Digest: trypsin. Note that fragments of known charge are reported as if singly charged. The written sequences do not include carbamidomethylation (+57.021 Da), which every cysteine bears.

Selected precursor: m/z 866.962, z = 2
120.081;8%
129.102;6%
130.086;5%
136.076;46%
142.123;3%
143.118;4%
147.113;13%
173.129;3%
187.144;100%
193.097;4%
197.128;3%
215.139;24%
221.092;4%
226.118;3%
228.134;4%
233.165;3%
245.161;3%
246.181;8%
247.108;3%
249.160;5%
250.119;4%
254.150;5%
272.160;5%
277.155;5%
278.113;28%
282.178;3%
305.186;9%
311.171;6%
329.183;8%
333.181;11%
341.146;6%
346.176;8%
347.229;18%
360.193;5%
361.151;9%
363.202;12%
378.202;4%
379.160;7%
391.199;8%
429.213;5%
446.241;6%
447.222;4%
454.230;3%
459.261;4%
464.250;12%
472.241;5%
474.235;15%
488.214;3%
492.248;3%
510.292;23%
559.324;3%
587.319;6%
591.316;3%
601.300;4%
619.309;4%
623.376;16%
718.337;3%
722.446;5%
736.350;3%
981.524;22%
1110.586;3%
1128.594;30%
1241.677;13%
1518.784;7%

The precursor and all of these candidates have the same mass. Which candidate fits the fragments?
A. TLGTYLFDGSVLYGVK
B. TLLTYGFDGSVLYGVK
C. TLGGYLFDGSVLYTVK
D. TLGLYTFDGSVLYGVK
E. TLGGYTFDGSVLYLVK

C
How many b and y ions match? 5 for A, 4 for B, 14 for C, 5 for D and 8 for E.

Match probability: 99%
What each peak is: 147.11 = y(1), 246.18 = y(2), 347.23 = y(3), 510.29 = y(4), 623.38 = y(5), 722.45 = y(6), 981.52 = y(9), 1128.59 = y(10), 1241.68 = y(11), 1518.78 = y(14), 215.14 = b(2), 272.16 = b(3), 329.18 = b(4), 492.25 = b(5), 129.10 = y(1)-18, 130.09 = y(1)-17, 1110.59 = y(10)-18, 197.13 = b(2)-18, 254.15 = b(3)-18, 311.17 = b(4)-18, 474.24 = b(5)-18, 587.32 = b(6)-18, 187.14 = a(2), 464.25 = a(5), 193.10 = int. GY-28, 221.09 = int. GY, 228.13 = int. LGG, 249.16 = int. YL-28, 277.16 = int. YL, 278.11 = int. GGY, 360.19 = int. LYT-18, 378.20 = int. LYT, 391.20 = int. LGGY, 120.08 = immonium F, 136.08 = immonium Y